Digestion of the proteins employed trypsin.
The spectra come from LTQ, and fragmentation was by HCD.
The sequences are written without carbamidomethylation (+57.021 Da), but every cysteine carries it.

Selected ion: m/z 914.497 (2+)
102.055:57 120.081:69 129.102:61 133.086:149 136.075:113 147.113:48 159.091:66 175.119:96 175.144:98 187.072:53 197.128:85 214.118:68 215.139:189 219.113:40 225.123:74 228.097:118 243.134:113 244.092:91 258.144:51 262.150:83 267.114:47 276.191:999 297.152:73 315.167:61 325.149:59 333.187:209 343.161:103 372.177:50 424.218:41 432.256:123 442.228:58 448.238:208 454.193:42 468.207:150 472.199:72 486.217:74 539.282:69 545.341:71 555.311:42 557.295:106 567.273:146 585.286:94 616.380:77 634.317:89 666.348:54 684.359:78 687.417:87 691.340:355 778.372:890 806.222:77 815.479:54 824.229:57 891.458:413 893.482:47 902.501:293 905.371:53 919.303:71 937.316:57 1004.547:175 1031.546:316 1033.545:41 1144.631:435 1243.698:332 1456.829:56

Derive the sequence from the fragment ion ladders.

From precursor m/z 914.497 and charge 2+, the neutral mass comes to 1826.979 Da.

Reading from the C-terminal end, the y series starts at water plus a proton (19.018):
y1 175.119: +156.101 = R
y2 262.150: +87.031 = S
y3 333.187: +71.037 = A
y4 432.256: +99.069 = V
y5 545.341: +113.085 = L/I
y6 616.380: +71.039 = A
y7 687.417: +71.037 = A
y8 815.479: +128.062 = Q
y9 902.501: +87.022 = S
y10 1031.546: +129.045 = E
y11 1144.631: +113.085 = L/I
y12 1243.698: +99.067 = V
y(n) 1456.829: +213.131 = a gap, perhaps G + R, or N + V
The gap from the last y ion to the whole peptide (MH+) is 371.16, which corresponds to an unresolved gap

We read the b series from the N-terminus, starting from a proton (1.007):
b2 243.134: +242.127 = a gap, perhaps E + L/I, or K + N
b3 372.177: +129.043 = E
b(n) 486.217: +114.040 = possibly N, or G + G
b(n) 585.286: +99.069 = V
b(n) 684.359: +99.073 = V

These steps get as far as <242.127>E<114.040>VVLESQAALVASR, leaving the gaps open. Mass does not tell L from I, so L stands for either.

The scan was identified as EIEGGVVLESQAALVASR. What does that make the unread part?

242.127 = EI (calculated 242.127)
114.040 = GG (calculated 114.043)
The peptide's calculated mass is 1826.974 Da.

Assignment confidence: 99%
Annotation: 175.119: y1, 262.150: y2, 333.187: y3, 432.256: y4, 545.341: y5, 616.380: y6, 687.417: y7, 815.479: y8, 902.501: y9, 1031.546: y10, 1144.631: y11, 1243.698: y12, 1456.829: y15, 243.134: b2, 372.177: b3, 486.217: b5, 585.286: b6, 684.359: b7, 225.123: b2-H2O, 468.207: b5-H2O, 567.273: b6-H2O, 666.348: b7-H2O, 102.055: a1, 215.139: a2, 557.295: a6, 214.118: int GGV, 244.092: int EGG, 258.144: int VAS, 343.161: int EGGV